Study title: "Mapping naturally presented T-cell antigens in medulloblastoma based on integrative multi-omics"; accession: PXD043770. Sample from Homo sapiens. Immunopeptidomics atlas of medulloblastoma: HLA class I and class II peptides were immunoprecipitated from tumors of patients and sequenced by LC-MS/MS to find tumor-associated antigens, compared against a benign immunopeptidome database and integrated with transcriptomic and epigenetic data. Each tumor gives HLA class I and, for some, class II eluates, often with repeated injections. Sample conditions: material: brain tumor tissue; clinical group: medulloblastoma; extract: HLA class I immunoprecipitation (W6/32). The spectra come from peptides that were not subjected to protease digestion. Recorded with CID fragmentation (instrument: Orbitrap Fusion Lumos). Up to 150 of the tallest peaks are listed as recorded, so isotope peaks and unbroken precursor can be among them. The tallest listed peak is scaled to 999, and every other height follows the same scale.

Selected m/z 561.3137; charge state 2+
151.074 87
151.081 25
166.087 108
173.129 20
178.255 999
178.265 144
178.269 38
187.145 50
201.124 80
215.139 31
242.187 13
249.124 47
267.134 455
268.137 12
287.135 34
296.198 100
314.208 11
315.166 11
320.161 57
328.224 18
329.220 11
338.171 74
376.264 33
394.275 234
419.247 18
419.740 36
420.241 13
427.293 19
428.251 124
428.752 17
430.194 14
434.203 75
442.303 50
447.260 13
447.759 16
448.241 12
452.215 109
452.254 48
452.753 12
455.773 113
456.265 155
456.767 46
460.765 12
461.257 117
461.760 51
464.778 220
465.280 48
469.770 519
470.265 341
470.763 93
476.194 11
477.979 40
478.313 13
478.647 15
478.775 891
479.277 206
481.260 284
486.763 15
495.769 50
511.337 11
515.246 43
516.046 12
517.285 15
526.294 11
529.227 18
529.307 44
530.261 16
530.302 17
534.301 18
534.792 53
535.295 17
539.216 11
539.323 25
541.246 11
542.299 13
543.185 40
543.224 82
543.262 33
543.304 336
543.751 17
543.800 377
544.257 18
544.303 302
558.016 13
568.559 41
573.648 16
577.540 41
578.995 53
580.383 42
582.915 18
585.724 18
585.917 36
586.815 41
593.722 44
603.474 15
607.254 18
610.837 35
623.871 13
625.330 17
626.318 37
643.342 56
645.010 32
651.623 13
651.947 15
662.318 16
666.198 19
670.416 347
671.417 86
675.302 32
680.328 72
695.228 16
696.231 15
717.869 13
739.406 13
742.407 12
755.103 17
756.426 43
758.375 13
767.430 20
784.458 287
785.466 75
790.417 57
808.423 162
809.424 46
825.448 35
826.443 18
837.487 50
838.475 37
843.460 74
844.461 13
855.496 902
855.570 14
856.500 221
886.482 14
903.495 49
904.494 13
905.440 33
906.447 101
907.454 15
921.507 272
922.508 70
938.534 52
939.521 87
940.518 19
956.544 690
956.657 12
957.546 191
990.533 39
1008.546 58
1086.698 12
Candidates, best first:
1) ISIKDLNATF (prob. 99%)
Modifications: none
Chemical formula: C51H84N12O16
Calculated mass: 1120.6128 Da
Explained intensity: 59%
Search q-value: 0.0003
Protein match: Arf-GAP with dual PH domain-containing protein 2 (ADAP2, Q9NPF8)
Taxon: Homo sapiens
Neutral mass: 1120.613 Da
Residues the ladder does not order: D5-L6
Fragment annotation:
y1	166.087
a2	173.129
b2	201.124
int(IK)	242.187
y2-18	249.124
y2	267.134
y2 M+1	268.137
int(NAT)	287.135
b3-18	296.198
b3	314.208
y3-18	320.161
int(SIK)	329.220
y3	338.171
b8-18^2+	419.247
b8-17^2+	419.740
b8-17^2+ M+1	420.241
b8^2+	428.251
b8^2+ M+1	428.752
y4-18	434.203
b4	442.303
y4	452.215
y8-18^2+	452.254
y8-18^2+ M+1	452.753
y8^2+	461.257
y8^2+ M+1	461.760
b9-18^2+	469.770
b9-17^2+	470.265
b9-17^2+ M+1	470.763
b9^2+	478.775
b9^2+ M+1	479.277
y9-18^2+	495.769
b5-18	539.323
y6-18	662.318
b6	670.416
b6 M+1	671.417
y6	680.328
b7-17	767.430
b7	784.458
b7 M+1	785.466
y7-18	790.417
y7	808.423
y7 M+1	809.424
b8-18	837.487
b8-17	838.475
b8	855.496
b8 M+1	856.500
y8-18	903.495
y8-18 M+1	904.494
y8	921.507
y8 M+1	922.508
b9-18	938.534
b9-17	939.521
b9-17 M+1	940.518
b9	956.544
b9 M+1	957.546
y9-18	990.533
y9	1008.546